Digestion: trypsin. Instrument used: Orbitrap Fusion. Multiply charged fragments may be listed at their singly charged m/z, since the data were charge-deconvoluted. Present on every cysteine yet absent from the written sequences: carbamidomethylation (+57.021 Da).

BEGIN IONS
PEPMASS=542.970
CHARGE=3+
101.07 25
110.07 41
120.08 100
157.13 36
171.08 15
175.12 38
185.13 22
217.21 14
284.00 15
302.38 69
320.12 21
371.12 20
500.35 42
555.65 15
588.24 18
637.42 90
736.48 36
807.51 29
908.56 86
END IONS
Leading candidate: QSDGFAITAVHLVLR, highly likely
Elemental formula: C73H119N21O21; Calculated monoisotopic mass: 1625.8889 Da; Backbone bonds with an ion: 6 of 14; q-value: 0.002; Residues the ladder does not order: Q1-I7, L12-L14
Fragment assignments:
ion	m/z
a1+	101.07
immonium H	110.07
immonium F	120.08
internal AI-CO	157.13
y1+	175.12
internal AI	185.13
internal DGF	320.12
b4-NH3+	371.12
y4+	500.35
b6-H2O+	588.24
y5+	637.42
y6+	736.48
y7+	807.51
y8+	908.56